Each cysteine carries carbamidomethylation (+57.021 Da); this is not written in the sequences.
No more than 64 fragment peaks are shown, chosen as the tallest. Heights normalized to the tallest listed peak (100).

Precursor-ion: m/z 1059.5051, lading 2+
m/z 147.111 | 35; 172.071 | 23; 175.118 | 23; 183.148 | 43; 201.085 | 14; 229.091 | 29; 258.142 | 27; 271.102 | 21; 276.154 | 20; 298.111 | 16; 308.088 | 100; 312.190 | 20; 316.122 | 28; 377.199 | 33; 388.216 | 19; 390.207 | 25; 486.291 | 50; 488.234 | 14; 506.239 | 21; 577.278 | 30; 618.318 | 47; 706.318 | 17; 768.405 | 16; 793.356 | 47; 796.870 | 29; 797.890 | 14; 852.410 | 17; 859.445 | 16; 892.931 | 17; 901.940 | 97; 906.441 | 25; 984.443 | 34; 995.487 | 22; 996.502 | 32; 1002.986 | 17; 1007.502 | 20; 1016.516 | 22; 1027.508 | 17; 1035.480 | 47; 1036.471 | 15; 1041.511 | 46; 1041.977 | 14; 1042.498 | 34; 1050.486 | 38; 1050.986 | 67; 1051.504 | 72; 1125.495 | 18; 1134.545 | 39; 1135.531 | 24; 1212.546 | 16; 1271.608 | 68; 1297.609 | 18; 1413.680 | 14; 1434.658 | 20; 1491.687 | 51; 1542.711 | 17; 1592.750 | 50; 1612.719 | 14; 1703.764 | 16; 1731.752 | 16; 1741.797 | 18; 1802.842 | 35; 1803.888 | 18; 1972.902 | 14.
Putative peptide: NGGSPITGYHVELSEAETEK
How sure: 0.99
PTMs: none
Molecular formula: C90H140N24O35
Precursor mass error: +2.1 ppm
Share of listed intensity explained: 55%
Bond coverage: 17 of 19
Protein: Titin isoform X1 (ttn.1, A0AC58GHJ4)
Measured neutral mass: 2116.996 Da
Labelled peaks:
mz,ion
147.111,y1 +K
276.154,y2 +E
377.199,y3 +T
506.239,y4 +E
577.278,y5 +A
706.318,y6 +E
793.356,y7 +S
906.441,y8 +L
1035.480,y9 +E
1134.545,y10 +V
1271.608,y11 +H
1434.658,y12 +Y
1491.687,y13 +G
1592.750,y14 +T
796.870,y14++
1802.842,y16 +PI
901.940,y16++
172.071,b2 +NG
229.091,b3 +G
316.122,b4 +S
984.443,b10
1212.546,b12 +VE
1612.719,b16
1741.797,b17 +E
258.142,y2-H2O
488.234,y4-H2O
892.931,y16-H2O++
298.111,b4-H2O
797.890,b16-H2O++
1050.486,prec-H2O++
1050.986,prec-NH3++
201.085,internal EA
312.190,internal PIT

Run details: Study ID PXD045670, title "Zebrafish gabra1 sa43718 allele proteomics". Taxonomy: Danio rerio. Conditions of this sample: material: whole brain homogenate. Proteolysis was carried out with trypsin. Data acquired on Q Exactive.